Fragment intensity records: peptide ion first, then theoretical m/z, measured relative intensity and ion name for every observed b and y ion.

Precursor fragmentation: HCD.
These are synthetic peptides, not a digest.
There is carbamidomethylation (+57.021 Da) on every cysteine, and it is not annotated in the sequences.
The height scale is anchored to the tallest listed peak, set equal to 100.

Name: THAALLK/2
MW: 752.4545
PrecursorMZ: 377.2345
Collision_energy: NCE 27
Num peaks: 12
147.113 55 y1
239.114 74 b2
260.197 22 y2
310.151 15 b3
326.711 100 y6^2
373.281 4 y3
381.188 32 b4
444.318 11 y4
494.272 55 b5
515.355 95 y5
607.356 12 b6
652.414 8 y6

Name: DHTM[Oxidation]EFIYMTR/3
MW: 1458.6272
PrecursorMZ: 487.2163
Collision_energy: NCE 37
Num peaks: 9
175.119 55 y1
253.093 33 b2
354.141 19 b3
407.207 38 y3
501.176 23 b4
570.270 100 y4
630.219 41 b5
683.354 28 y5
777.287 11 b6

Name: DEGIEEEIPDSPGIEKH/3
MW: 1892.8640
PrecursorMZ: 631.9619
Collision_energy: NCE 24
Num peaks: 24
156.077 24 y1
245.077 59 b2
284.172 3 y2
302.098 80 b3
340.690 5 y6^2
384.206 8 y7^2
415.182 20 b4
490.246 48 y9^2
544.225 7 b5
546.788 14 y10^2
583.320 5 y5
611.309 20 y11^2
673.268 5 b6
675.830 38 y12^2
680.373 13 y6
740.352 100 y13^2
767.405 10 y7
796.894 16 y14^2
802.310 9 b7
825.404 94 y15^2
882.432 4 y8
915.394 4 b8
979.484 65 y9
1092.568 6 y10

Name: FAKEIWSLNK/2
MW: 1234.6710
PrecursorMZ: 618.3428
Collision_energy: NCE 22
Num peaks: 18
147.113 9 y1
219.113 8 b2
261.156 17 y2
347.208 11 b3
374.240 6 y3
461.272 19 y4
476.250 20 b4
509.290 100 y8^2
544.809 29 y9^2
589.334 26 b5
647.351 35 y5
760.435 28 y6
775.414 14 b6
862.446 7 b7
889.478 49 y7
975.530 12 b8
1017.573 21 y8
1089.573 11 b9

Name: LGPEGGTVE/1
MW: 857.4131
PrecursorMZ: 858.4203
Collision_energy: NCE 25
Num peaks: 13
247.129 2 y2
268.166 3 b3
348.177 1 y3
397.208 29 b4
405.198 1 y4
454.230 13 b5
462.219 11 y5
511.251 22 b6
591.262 1 y6
612.299 42 b7
688.315 100 y7
711.367 78 b8
745.336 22 y8

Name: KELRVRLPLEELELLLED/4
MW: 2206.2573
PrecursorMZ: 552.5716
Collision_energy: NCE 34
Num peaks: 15
134.045 20 y1
263.087 7 y2
376.171 3 y3
455.273 2 b11^3
492.968 2 b12^3
527.330 1 b4
535.982 9 b13^3
573.677 2 b14^3
617.885 3 b10^2
682.406 11 b11^2
738.948 11 b12^2
803.470 100 b13^2
860.012 88 b14^2
916.554 46 b15^2
973.096 3 b16^2

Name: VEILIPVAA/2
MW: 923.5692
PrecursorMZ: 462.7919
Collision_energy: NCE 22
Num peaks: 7
161.092 100 y2
229.118 36 b2
357.213 54 y4
455.286 54 b4
568.370 79 b5
665.423 42 b6
764.492 44 b7

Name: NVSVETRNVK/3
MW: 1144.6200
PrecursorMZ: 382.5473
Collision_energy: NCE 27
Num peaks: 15
147.113 14 y1
214.119 9 b2
246.181 2 y2
258.666 1 y4^2
309.190 22 y5^2
373.711 27 y6^2
393.709 1 b7^2
423.246 24 y7^2
466.762 100 y8^2
516.296 9 y9^2
617.373 11 y5
746.416 33 y6
786.410 8 b7
845.484 2 y7
932.516 1 y8

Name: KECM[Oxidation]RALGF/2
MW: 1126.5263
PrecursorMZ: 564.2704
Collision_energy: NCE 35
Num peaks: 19
166.086 100 y1
223.108 46 y2
258.145 7 b2
336.192 2 y3
355.686 1 y6^2
361.160 2 b5^2
396.678 6 b6^2
407.229 12 y4
418.175 2 b3
453.220 12 b7^2
481.731 20 b8^2
500.223 2 y8^2
563.330 4 y5
565.211 1 b4
710.365 2 y6
792.349 1 b6
905.433 2 b7
962.455 7 b8
999.439 15 y8

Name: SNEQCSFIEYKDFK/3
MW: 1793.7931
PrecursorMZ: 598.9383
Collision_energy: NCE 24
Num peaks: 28
147.113 7 y1
202.082 59 b2
294.181 72 y2
331.125 27 b3
350.687 5 y5^2
409.208 6 y3
415.208 6 y6^2
459.183 5 b4
471.750 9 y7^2
537.303 4 y4
545.284 7 y8^2
588.800 31 y9^2
619.214 3 b5
668.816 96 y10^2
700.366 13 y5
706.246 2 b6
732.845 47 y11^2
751.317 10 b12^2
797.366 100 y12^2
829.409 19 y6
853.315 3 b7
854.388 7 y13^2
942.493 9 y7
966.399 1 b8
1089.562 4 y8
1095.441 1 b9
1176.594 4 y9
1336.624 3 y10

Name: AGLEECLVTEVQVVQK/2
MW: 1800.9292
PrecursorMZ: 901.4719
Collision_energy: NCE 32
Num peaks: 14
147.113 30 y1
242.150 36 b3
275.171 25 y2
371.193 32 b4
374.240 55 y3
473.308 32 y4
500.235 18 b5
601.367 41 y5
700.435 28 y6
829.478 18 y7
930.525 100 y8
1029.594 92 y9
1142.678 35 y10
1302.709 31 y11

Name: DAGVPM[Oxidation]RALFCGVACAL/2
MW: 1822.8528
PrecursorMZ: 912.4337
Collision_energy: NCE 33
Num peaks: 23
132.102 8 y1
187.071 24 b2
203.139 9 y2
244.093 100 b3
343.161 28 b4
363.170 29 y3
434.207 6 y4
537.774 3 b10^2
617.789 5 b11^2
646.300 15 b12^2
695.834 3 b13^2
741.357 4 y13^2
743.350 2 b7
750.327 3 y7
814.388 5 b8
927.472 16 b9
1074.540 13 b10
1234.571 3 b11
1237.618 2 y11
1291.592 7 b12
1390.661 6 b13
1461.698 6 b14
1481.706 4 y13

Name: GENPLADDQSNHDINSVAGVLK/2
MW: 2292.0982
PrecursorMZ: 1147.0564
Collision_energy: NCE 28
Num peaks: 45
147.113 12 y1
187.071 6 b2
260.197 42 y2
301.114 21 b3
359.265 10 y3
398.167 22 b4
416.287 53 y4
487.324 62 y5
511.251 17 b5
582.288 23 b6
586.392 12 y6
673.424 17 y7
697.315 11 b7
741.389 5 y14^2
787.467 24 y8
798.902 16 y15^2
810.848 3 b15^2
812.342 12 b8
854.364 9 b16^2
856.416 14 y16^2
891.935 24 y17^2
900.551 25 y9
903.898 5 b17^2
940.401 9 b9
967.927 9 b19^2
997.003 100 y19^2
1015.578 26 y10
1017.462 9 b20^2
1054.024 33 y20^2
1074.004 6 b21^2
1141.476 3 b11
1152.637 19 y11
1266.680 12 y12
1278.535 9 b12
1353.712 20 y13
1393.562 17 b13
1481.771 14 y14
1506.646 11 b14
1596.798 15 y15
1620.688 7 b15
1707.720 3 b16
1711.825 20 y16
1782.862 14 y17
1806.789 7 b17
1877.826 7 b18